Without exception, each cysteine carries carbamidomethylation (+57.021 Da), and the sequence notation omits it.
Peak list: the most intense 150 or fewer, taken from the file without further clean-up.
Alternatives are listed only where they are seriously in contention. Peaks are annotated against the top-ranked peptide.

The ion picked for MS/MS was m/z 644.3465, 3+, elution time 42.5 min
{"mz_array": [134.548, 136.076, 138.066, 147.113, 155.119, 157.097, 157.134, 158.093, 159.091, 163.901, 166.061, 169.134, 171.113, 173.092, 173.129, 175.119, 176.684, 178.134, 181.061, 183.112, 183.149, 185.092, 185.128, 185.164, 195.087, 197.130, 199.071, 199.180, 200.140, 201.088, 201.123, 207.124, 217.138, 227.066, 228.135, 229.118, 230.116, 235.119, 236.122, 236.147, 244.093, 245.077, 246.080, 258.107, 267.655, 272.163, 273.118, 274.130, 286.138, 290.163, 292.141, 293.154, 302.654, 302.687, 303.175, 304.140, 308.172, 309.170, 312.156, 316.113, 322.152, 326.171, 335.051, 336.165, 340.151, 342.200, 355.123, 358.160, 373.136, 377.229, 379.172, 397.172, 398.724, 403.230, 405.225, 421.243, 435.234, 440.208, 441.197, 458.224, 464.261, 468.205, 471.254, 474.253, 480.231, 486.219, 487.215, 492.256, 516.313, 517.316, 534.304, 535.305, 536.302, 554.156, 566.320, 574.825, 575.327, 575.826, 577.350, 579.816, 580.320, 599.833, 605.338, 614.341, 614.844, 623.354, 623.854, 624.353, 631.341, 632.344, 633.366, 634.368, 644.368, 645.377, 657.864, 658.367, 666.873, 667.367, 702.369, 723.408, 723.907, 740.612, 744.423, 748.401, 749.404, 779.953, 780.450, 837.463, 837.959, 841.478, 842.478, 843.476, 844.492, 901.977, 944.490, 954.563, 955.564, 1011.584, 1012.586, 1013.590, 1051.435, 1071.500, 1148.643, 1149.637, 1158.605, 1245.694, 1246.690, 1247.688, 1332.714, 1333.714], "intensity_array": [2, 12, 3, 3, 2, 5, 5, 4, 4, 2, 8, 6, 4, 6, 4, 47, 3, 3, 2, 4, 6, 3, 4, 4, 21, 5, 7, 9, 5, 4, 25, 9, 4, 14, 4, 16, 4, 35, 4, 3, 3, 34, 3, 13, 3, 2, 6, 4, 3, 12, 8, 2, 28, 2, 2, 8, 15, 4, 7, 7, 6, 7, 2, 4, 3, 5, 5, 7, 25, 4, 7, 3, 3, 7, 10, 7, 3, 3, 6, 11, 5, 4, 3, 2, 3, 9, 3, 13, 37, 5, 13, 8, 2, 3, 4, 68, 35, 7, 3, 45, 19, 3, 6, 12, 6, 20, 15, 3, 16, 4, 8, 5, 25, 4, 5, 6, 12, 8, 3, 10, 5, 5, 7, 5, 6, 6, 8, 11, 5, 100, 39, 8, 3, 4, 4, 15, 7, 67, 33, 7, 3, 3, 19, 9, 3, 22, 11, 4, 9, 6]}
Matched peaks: 175.119 [y1], 403.230 [y3], 516.313 [y4], 631.341 [y5], 744.423 [y6], 841.478 [y7], 421.243 [y7^2+], 954.563 [y8], 1011.584 [y9], 1148.643 [y10], 574.825 [y10^2+], 1245.694 [y11], 623.354 [y11^2+], 666.873 [y12^2+], 723.408 [y13^2+], 779.953 [y14^2+], 837.463 [y15^2+], 901.977 [y16^2+], 258.107 [b3], 373.136 [b4], 486.219 [b5], 158.093 [y1-NH3], 273.118 [y2-NH3], 614.341 [y11-H2O^2+], 657.864 [y12-H2O^2+], 355.123 [b4-H2O], 468.205 [b5-H2O], 480.231 [b10-H2O^2+], 230.116 [a3], 458.224 [a5], 157.097 [internal SP-CO], 171.113 [internal GL], 173.092 [internal AE-CO], 173.129 [internal IS-CO], 183.112 [internal IS-H2O], 185.092 [internal SP], 195.087 [internal HG], 201.088 [internal AE], 201.123 [internal IS], 207.124 [internal PH-CO], 227.066 [internal ED-H2O], 229.118 [internal DI], 235.119 [internal PH], 245.077 [internal ED], 292.141 [internal PHG], 304.140 [internal SPH-H2O], 308.172 [internal HGL], 316.113 [internal AED], 322.152 [internal SPH], 326.171 [internal PLD], 340.151 [internal EDI-H2O], 342.200 [internal DII], 358.160 [internal EDI], 379.172 [internal SPHG], 405.225 [internal PHGL], 435.234 [internal ISPH], 667.367 [internal PLDLLD], 236.122 [internal PH 13C], 246.080 [internal ED 13C], 517.316 [y4 13C], 575.327 [y10^2+ 13C], 575.826 [y10^2+ 13C2], 614.844 [y11-H2O^2+ 13C], 623.854 [y11^2+ 13C], 624.353 [y11^2+ 13C2], 632.344 [y5 13C], 658.367 [y12-H2O^2+ 13C], 723.907 [y13^2+ 13C], 780.450 [y14^2+ 13C], 837.959 [y15^2+ 13C], 842.478 [y7 13C], 843.476 [y7 13C2], 955.564 [y8 13C], 1012.586 [y9 13C], 1013.590 [y9 13C2], 1149.637 [y10 13C], 1246.690 [y11 13C], 1247.688 [y11 13C2]
Putative IDs:
#1 GAEDIISPHGLPLDLLDR (confidence 0.99)
Elemental formula: C85H139N23O28
Monoisotopic mass: 1930.0160 Da
Precursor error: +0.9 ppm
Share of listed intensity explained: 72%
Backbone bonds with an ion: 15 of 17
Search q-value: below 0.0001
Protein match: RuvB-like helicase (EmuJ_000851100, A0A068YF01)
Location: 340-357
Taxon: Echinococcus multilocularis
Measured neutral mass: 1930.018 Da

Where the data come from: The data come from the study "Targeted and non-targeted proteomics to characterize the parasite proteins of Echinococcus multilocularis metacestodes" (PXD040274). Origin (species): Echinococcus multilocularis. Experimental condition: material: metacestode vesicle tissue; method: nanoLC C18, Q Exactive, data-dependent label-free. The enzyme used for digestion was trypsin. Precursors were fragmented using HCD.